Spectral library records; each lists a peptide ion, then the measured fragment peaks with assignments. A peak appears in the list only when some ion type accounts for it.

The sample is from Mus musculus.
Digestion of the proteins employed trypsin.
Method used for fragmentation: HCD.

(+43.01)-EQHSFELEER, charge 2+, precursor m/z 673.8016
[101.072,10] = Imm-Q
[102.055,4] = Imm-E
[110.072,55] = Imm-H
[145.061,4] = a1
[158.093,4] = y1-NH3
[173.056,8] = b1
[175.119,23] = y1
[225.098,6] = int(HS)
[304.161,29] = y2
[410.178,6] = a3
[421.146,4] = b3-NH3
[433.204,5] = y3
[438.173,11] = b3
[501.208,2] = int(HSFE)
[514.742,7] = y8-H2O++
[523.749,17] = y8++
[525.205,7] = b4
[546.289,16] = y4
[578.773,7] = y9-H2O++
[579.269,9] = y9-NH3++
[665.289,8] = parent-NH3++
[822.400,37] = y6
[891.421,5] = y7-H2O
[909.431,100] = y7
[1046.491,34] = y8
Certainty: 0.90